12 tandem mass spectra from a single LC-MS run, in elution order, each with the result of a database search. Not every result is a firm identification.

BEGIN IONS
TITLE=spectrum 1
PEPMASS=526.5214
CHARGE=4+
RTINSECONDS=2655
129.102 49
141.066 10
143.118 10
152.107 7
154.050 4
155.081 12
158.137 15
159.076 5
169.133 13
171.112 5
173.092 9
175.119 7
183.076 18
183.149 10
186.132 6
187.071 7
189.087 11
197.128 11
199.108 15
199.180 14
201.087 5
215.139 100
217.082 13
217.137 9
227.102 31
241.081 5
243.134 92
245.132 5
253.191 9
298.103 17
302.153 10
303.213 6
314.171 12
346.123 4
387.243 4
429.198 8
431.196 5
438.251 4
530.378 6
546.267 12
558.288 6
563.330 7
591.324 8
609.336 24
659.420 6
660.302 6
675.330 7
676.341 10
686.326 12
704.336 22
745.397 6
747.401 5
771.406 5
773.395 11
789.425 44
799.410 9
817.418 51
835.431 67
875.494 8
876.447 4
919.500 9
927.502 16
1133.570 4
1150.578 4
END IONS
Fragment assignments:
y2	303.213
y4	530.378
y5	659.420
y7	875.494
y7(2+)	438.251
y9	1133.570
y11(2+)	675.330
b2	245.132
b3	302.153
y1-H2O	129.102
y9-H2O(2+)	558.288
a2	217.137
Candidates, best first:
- IMGIEPISEEESEEVKRK (90%)
Mass error: -0.0 ppm
Backbone bonds with an ion: 8 of 17
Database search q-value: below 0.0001

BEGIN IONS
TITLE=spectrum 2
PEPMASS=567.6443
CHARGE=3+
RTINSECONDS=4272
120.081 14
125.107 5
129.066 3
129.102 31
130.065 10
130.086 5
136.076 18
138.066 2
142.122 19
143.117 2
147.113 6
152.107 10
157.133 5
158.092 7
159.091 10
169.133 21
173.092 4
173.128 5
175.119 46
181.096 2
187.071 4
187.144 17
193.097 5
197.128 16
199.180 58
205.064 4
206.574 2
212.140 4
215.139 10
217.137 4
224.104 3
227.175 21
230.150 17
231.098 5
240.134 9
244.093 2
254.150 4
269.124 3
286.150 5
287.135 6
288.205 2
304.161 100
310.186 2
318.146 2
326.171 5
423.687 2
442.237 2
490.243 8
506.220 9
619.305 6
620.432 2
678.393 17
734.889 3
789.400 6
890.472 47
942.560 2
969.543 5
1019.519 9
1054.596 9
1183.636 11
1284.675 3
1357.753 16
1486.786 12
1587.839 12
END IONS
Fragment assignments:
y1	175.119
y2	304.161
y4	506.220
y5	619.305
y7	789.400
y12	1357.753
y13	1486.786
y14	1587.839
b2	215.139
b9	969.543
y1-NH3	158.092
y2-H2O	286.150
y2-NH3	287.135
y13-H2O(2+)	734.889
b2-H2O	197.128
b3-H2O	326.171
a2	187.144
Candidates, best first:
- LTEIGRELGLISDER (99%)
Mass error: +0.4 ppm
Backbone bonds with an ion: 9 of 14
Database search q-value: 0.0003

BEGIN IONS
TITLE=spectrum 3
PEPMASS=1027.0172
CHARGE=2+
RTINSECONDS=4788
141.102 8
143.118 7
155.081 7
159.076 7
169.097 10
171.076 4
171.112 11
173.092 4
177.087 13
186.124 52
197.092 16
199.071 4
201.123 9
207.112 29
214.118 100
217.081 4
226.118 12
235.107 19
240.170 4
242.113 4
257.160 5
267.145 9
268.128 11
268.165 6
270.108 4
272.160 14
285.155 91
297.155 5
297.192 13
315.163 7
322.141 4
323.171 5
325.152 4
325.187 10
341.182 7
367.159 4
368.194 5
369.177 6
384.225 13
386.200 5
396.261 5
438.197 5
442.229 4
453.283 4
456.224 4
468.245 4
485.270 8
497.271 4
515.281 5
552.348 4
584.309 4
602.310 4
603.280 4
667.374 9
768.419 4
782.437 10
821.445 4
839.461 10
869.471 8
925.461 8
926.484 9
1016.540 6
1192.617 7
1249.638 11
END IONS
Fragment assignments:
y2	177.087
y9	925.461
y12	1192.617
y13	1249.638
b2	214.118
b3	285.155
b4	384.225
b5	485.270
y2-H2O	159.076
b2-NH3	197.092
b3-H2O	267.145
b3-NH3	268.128
b5-NH3	468.245
a2	186.124
a3	257.160
int VA-CO	143.118
int GP	155.081
int VA	171.112
int TA	173.092
int DT-H2O	199.071
int VT	201.123
int SF-CO	207.112
int DT	217.081
int SF	235.107
int PGI	268.165
int AVT	272.160
int SFS	322.141
int GPGI	325.187
int PGIK	396.261
Candidates, best first:
- NVAVTSTMGPGIKVDTASFSA (90%)
Mass error: +0.0 ppm
Backbone bonds with an ion: 8 of 20
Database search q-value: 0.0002

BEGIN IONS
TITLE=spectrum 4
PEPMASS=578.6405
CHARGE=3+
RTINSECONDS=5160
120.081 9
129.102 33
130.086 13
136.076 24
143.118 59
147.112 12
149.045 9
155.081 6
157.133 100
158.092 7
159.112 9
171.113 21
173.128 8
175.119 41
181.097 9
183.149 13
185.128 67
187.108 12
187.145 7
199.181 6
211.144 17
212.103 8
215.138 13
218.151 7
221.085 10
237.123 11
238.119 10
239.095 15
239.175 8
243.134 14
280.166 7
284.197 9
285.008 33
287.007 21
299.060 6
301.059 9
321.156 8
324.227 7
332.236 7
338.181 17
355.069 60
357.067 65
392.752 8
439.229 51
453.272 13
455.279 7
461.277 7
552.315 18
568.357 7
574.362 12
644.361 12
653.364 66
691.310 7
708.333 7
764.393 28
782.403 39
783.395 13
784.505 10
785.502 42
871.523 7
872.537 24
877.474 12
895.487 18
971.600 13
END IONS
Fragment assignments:
y1	175.119
y2	338.181
y3	439.229
y4	552.315
y5	653.364
y6	782.403
y7	895.487
b2	171.113
y1-NH3	158.092
y2-NH3	321.156
y6-H2O	764.393
y7-H2O	877.474
b8-H2O	708.333
a2	143.118
Y immonium	136.076
Candidates, best first:
- AVNGEGPTLIETLTYR (99%)
Mass error: +0.1 ppm
Backbone bonds with an ion: 8 of 15
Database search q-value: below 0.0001

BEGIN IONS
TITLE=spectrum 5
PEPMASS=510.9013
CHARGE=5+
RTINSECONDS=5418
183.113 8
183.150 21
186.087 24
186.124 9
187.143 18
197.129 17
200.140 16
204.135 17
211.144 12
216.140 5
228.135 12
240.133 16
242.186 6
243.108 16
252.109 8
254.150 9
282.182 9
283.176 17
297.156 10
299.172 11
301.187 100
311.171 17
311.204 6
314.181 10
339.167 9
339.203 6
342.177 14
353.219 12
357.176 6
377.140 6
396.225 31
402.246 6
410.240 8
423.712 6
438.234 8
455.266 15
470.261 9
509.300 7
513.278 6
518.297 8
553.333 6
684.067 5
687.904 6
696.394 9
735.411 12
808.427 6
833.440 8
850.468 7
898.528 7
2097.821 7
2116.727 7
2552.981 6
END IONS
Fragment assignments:
y2	204.135
y3	301.187
y8	898.528
y9(2+)	518.297
y13(2+)	696.394
b4	342.177
b5	455.266
b9	850.468
y2-H2O	186.124
y3-H2O	283.176
y9-H2O(2+)	509.300
y13-NH3(2+)	687.904
b5-NH3	438.234
b9-NH3	833.440
a4	314.181
int GNA	243.108
int PVG	254.150
int ALP	282.182
int NAL	299.172
int NIE-H2O	339.167
int NIE	357.176
int NALP	396.225
int NIEL	470.261
int PVGTVV	553.333
Candidates, best first:
- VGNALPLANIPVGTVVHNIELKPGK (90%)
Mass error: +0.3 ppm
Backbone bonds with an ion: 8 of 24
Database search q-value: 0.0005

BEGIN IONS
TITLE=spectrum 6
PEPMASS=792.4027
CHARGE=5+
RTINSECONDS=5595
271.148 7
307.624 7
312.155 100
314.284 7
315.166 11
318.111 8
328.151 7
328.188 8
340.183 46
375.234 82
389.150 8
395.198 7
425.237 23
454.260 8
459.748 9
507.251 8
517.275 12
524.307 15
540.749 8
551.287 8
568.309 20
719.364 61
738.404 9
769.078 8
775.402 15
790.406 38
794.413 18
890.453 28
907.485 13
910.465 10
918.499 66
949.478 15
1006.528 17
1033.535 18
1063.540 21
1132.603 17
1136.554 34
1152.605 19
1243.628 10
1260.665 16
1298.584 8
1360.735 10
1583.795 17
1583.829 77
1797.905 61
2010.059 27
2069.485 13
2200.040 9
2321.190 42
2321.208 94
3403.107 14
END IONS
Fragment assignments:
y3	375.234
y7	719.364
y8	790.406
y9	918.499
y9(2+)	459.748
y10	1033.535
y10(2+)	517.275
y11	1132.603
y12	1260.665
y15	1583.829
y17	1797.905
y19	2010.059
y22	2321.208
b4	389.150
b13	1298.584
y12-NH3	1243.628
y17-H2O(2+)	890.453
y22-NH3(2+)	1152.605
int PVD	312.155
int SVQ	315.166
int MAD	318.111
int VDL	328.188
int IPVD	425.237
int PVDLV	524.307
int PDKIN	568.309
Candidates, best first:
- AMADLGGDPDKINPEIPVDLVVDHSVQVDKAGTADSLR (90%)
Mass error: -0.5 ppm
Backbone bonds with an ion: 13 of 37
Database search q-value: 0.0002

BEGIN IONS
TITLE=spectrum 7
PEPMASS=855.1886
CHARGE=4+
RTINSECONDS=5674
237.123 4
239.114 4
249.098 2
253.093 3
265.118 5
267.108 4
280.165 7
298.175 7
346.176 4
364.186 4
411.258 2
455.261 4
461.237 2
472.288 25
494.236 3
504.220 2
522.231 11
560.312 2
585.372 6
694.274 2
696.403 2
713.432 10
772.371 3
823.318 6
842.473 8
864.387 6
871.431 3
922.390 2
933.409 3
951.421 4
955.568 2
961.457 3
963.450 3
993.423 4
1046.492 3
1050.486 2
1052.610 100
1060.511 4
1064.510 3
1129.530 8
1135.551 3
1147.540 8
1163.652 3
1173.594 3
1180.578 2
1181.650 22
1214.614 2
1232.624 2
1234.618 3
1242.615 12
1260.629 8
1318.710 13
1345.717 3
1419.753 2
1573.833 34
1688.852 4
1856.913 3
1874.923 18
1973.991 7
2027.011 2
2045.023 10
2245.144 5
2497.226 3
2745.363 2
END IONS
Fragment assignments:
y4	472.288
y5	585.372
y6	713.432
y7	842.473
y9	1052.610
y10	1181.650
y11	1318.710
y12	1419.753
y14	1573.833
y15	1688.852
y17	1874.923
y18	1973.991
y19	2045.023
y21	2245.144
y22(2+)	1180.578
y23	2497.226
y25	2745.363
b4	411.258
b10	1173.594
b11	1260.629
y4-NH3	455.261
y6-NH3	696.403
y10-H2O	1163.652
y17-H2O	1856.913
y19-H2O	2027.011
b11-H2O	1242.615
a11	1232.624
int TY-CO	237.123
int TH	239.114
int HE-H2O	249.098
int HD	253.093
int TY	265.118
int HE	267.108
int PVT-H2O	280.165
int PVT	298.175
int VTY-H2O	346.176
int VTY	364.186
int PVTY	461.237
Candidates, best first:
- LPVTYVFTHDSIAVGEDGPTHEPIEQLPSLR (99%)
Mass error: +0.0 ppm
Backbone bonds with an ion: 19 of 30
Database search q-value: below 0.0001

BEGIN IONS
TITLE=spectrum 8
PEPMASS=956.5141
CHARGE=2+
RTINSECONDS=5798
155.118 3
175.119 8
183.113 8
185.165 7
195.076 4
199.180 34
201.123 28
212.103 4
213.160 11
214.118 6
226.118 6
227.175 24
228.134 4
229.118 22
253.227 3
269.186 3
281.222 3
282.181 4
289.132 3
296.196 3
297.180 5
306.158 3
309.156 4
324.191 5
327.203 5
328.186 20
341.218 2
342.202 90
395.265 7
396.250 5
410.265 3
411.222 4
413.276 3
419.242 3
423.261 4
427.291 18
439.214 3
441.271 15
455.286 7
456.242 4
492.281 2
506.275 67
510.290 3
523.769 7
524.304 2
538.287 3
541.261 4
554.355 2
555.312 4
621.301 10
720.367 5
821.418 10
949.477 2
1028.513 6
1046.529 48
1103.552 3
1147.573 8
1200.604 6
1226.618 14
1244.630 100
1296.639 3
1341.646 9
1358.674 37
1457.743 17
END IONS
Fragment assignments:
y1	175.119
y2	306.158
y3	419.242
y4	506.275
y5	621.301
y6	720.367
y7	821.418
y8	949.477
y9	1046.529
y9(2+)	523.769
y10	1147.573
y11	1244.630
y12	1358.674
y13	1457.743
b2	227.175
b3	342.202
b4	455.286
b5	554.355
y2-NH3	289.132
y9-H2O	1028.513
y11-H2O	1226.618
y12-NH3	1341.646
b3-H2O	324.191
a2	199.180
a4	427.291
int TV-H2O	183.113
int IV-CO	185.165
int TV	201.123
int NP	212.103
int IV	213.160
int VN	214.118
int PQ	226.118
int ID	229.118
int IVN	327.203
int DIV	328.186
int IDIV	441.271
int PQTVD	541.261
Candidates, best first:
- LIDIVNPTPQTVDSLMR (99%)
Mass error: +0.1 ppm
Backbone bonds with an ion: 15 of 16
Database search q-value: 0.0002

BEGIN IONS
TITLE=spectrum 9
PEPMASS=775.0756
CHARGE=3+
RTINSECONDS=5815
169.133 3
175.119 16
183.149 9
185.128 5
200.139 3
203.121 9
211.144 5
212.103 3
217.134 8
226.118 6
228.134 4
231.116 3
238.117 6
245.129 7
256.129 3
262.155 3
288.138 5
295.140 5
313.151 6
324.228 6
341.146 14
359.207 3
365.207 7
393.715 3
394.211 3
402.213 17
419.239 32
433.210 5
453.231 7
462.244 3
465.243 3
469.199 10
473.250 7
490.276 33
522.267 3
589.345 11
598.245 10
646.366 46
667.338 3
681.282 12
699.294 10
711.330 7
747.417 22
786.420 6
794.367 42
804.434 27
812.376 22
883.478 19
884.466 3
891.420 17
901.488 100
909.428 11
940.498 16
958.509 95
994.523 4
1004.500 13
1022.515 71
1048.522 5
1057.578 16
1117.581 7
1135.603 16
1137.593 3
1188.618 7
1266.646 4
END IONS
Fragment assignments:
y1	175.119
y3	419.239
y4	490.276
y5	589.345
y6	646.366
y7	747.417
y8	804.434
y9	901.488
y10	958.509
y11	1057.578
y12	1188.618
b2	211.144
b6	711.330
b7	812.376
b8	909.428
b9	1022.515
b10	1135.603
b11	1266.646
y3-NH3	402.213
y4-NH3	473.250
y7-H2O(2+)	365.207
y8-H2O	786.420
y8-H2O(2+)	393.715
y8-NH3(2+)	394.211
y9-H2O	883.478
y9-NH3	884.466
y10-H2O	940.498
y20-NH3(2+)	1048.522
b7-H2O	794.367
b8-H2O	891.420
b9-H2O	1004.500
b10-H2O	1117.581
a2	183.149
a9	994.523
int MV-CO	203.121
int GPG	212.103
int PF-CO	217.134
int PQ	226.118
int GVA	228.134
int MV	231.116
int PGT-H2O	238.117
int PF	245.129
int PGT	256.129
int MVG	288.138
int GPGT	313.151
int PII	324.228
int PQD	341.146
int PQDQE	598.245
int PQDQET	699.294
Candidates, best first:
- LPQDQETPIIMVGPGTGVAPFR (98%)
Mass error: +0.3 ppm
Backbone bonds with an ion: 16 of 21
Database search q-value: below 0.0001

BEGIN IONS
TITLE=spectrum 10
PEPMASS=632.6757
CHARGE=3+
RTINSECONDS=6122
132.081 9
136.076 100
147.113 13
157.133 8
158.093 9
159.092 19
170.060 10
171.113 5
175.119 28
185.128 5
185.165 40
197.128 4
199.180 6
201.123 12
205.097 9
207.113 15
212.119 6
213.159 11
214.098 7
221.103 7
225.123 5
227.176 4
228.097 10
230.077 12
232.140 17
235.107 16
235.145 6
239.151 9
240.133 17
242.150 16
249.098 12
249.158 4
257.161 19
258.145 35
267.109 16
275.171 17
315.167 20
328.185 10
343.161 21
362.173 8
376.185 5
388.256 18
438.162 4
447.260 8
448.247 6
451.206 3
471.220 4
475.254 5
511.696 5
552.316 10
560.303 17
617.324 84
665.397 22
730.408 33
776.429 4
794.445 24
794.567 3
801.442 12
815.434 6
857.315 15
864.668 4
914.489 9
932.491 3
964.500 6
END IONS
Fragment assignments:
y1	147.113
y2	275.171
y3	388.256
y5	560.303
y6	617.324
y7	730.408
y8	801.442
y9	964.500
b2	213.159
b3	328.185
b4	475.254
y2-H2O	257.161
y2-NH3	258.145
b8-H2O	815.434
b9-H2O	914.489
a2	185.165
a4	447.260
int AL-CO	157.133
int LG	171.113
int AL	185.128
int LS	201.123
int YA-CO	207.113
int GGD	230.077
int YA	235.107
int IQ	242.150
int LGGD	343.161
int VDF	362.173
int DFL	376.185
Y immonium	136.076
Candidates, best first:
- IVDFLSGTVYALGGDIQK (99%)
Mass error: +0.7 ppm
Backbone bonds with an ion: 11 of 17
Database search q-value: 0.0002

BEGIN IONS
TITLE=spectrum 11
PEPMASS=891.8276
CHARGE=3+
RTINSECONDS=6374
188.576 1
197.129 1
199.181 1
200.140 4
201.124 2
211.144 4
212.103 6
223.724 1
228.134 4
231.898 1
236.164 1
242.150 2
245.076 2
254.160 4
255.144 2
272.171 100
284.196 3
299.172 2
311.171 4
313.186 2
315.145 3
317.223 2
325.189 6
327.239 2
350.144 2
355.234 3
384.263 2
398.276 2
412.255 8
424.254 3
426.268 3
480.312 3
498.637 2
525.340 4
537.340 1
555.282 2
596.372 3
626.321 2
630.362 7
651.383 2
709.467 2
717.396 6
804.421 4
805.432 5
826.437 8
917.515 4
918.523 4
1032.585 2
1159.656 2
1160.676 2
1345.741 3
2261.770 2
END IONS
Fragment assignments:
y2	272.171
y8	826.437
b3	284.196
b4	355.234
b5	412.255
b6	525.340
b8	709.467
y2-H2O	254.160
y2-NH3	255.144
a4	327.239
int NP	212.103
int IAG	242.150
int DE	245.076
int PNV	311.171
int AIAG	313.186
int PNVL	424.254
int PNVLI	537.340
Candidates, best first:
- VAIAGILAMNPNVLILDEPTAGLDPR (90%)
Mass error: +1.4 ppm
Backbone bonds with an ion: 7 of 25
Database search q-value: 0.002

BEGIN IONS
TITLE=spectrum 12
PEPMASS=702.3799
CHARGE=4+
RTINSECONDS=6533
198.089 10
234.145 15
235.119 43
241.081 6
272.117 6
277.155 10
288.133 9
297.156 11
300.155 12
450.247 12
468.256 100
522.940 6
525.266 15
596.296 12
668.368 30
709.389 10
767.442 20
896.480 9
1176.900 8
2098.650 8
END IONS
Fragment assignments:
y2	234.145
y4	468.256
y6	668.368
y7	767.442
y8	896.480
y4-H2O	450.247
b2-H2O	198.089
b3-H2O	297.156
b5-H2O	525.266
b6-H2O	596.296
b7-H2O	709.389
int PH	235.119
int TW	288.133
int LDA	300.155
Candidates, best first:
- QSVLDALKVLEGLGATWEEVSLPHSK (60%)

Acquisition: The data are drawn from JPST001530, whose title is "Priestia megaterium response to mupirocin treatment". Source species: Priestia megaterium NBRC 15308 = ATCC 14581. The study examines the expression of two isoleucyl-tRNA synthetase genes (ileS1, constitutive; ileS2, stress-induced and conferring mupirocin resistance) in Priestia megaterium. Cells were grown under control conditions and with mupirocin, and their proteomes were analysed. Sample details: strain: NBRC 15308 (ATCC 14581). Protease: trypsin. The mass spectrometer used for acquisition was Q Exactive.